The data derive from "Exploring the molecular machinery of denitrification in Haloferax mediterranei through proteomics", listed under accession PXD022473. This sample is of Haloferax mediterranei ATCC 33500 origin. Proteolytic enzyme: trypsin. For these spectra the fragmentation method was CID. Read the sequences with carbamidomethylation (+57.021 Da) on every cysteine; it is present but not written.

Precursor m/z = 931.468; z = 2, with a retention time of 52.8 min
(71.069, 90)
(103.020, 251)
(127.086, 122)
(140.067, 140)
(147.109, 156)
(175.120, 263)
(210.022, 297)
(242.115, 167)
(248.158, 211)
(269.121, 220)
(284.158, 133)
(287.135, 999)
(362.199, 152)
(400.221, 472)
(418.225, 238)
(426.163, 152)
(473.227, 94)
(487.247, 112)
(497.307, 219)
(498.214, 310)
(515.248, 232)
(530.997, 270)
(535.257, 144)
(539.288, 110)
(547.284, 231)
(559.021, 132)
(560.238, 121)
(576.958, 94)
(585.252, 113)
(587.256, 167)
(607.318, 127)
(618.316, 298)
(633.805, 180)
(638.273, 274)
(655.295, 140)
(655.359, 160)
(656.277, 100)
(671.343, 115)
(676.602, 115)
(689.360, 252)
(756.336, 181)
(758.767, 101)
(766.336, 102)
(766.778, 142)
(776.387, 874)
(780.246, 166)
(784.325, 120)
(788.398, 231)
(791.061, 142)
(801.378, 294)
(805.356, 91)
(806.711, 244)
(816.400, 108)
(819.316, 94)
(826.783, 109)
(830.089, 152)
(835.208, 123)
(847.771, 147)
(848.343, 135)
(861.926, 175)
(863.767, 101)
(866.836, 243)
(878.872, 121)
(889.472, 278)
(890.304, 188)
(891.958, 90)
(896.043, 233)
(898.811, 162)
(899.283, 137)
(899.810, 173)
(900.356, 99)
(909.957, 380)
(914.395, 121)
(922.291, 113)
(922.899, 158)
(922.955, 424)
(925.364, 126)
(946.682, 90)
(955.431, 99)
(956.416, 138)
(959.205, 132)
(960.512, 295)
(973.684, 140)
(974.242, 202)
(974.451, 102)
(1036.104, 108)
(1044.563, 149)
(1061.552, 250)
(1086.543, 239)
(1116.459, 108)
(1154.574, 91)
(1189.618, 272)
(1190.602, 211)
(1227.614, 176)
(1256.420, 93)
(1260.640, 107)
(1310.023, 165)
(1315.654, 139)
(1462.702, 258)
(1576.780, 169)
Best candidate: [+43.0058]-DKLDSAQTAISAAGGANTK (65%); DK[+43.0058]LDSAQTAISAAGGANTK (25%)
Positional isomers that this scan does not fully resolve.
Precursor neutral mass: 1860.921 Da
Annotated peaks (first sequence):
y2: 248.158
b2-18: 269.121
b2: 287.135
y3: 362.199
b3: 400.221
y5-17: 473.227
a4: 487.247
b4-17: 498.214
b4: 515.248
b10-17^2: 535.257
y6: 547.284
b5-17: 585.252
y7: 618.316
b6-18: 655.295
b6-17: 656.277
y8-18: 671.343
y8: 689.360
y9: 776.387
y17^2: 788.398
b7: 801.378
y10: 889.472
parent-17^2: 922.955
b9-18: 955.431
b9-17: 956.416
y11: 960.512
y12: 1061.552
b10: 1086.543
y13: 1189.618
y14: 1260.640
b13: 1315.654
y16: 1462.702